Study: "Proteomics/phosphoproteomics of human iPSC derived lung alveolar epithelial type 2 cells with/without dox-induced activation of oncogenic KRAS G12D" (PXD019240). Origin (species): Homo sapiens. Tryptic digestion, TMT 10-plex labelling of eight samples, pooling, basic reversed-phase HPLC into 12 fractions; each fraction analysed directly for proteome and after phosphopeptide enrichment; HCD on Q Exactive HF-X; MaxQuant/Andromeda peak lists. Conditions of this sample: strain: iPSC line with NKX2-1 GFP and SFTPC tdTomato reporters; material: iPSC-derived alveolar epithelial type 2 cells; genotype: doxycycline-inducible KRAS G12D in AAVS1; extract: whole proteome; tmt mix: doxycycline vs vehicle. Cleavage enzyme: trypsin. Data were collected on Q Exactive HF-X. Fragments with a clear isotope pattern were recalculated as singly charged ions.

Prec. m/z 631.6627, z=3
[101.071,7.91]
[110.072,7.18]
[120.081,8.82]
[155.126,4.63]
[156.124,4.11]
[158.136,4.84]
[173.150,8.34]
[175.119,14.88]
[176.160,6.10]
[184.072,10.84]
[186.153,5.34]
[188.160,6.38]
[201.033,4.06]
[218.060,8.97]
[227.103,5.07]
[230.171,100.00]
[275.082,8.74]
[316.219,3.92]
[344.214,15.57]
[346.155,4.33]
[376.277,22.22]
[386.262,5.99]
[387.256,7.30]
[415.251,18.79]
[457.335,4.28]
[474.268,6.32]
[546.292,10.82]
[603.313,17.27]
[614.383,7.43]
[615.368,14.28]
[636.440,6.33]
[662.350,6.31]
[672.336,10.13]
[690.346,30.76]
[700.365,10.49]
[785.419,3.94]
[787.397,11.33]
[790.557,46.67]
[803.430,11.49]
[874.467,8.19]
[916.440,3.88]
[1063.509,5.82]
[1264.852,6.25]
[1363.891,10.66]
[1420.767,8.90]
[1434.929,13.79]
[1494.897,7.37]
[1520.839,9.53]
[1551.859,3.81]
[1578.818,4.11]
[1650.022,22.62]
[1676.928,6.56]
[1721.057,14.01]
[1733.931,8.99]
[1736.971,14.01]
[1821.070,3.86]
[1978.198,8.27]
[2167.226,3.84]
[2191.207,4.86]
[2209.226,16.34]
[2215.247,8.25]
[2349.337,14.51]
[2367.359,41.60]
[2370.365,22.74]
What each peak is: 175.119 [y1+ +R], 474.268 [y4+ +VAE], 603.313 [y5+ +E], 700.365 [y6+ +P], 787.397 [y7+ +S], 916.440 [y8+ +E], 1063.509 [y9+ +F], 1420.767 [y10+ +K(+229.16)], 218.060 [b2+ +GC(+57.02)], 275.082 [b3+ +G], 120.081 [F immonium], 230.171 [intact tag]
Top hit: GC(+57.02)GVVK(+229.16)FESPEVAER
Match confidence: 90%
Other possibilities: none found
Chemical formula: C79[13C]4H134N21[15N]O26S
Theoretical neutral mass: 1891.9665 Da
Precursor error: -0.1 ppm
Share of listed intensity explained: 27%
Cleavages seen: 10 of 14
Protein's organism: Homo sapiens
Order not fixed by the main ion series: G1-C2, V12-E14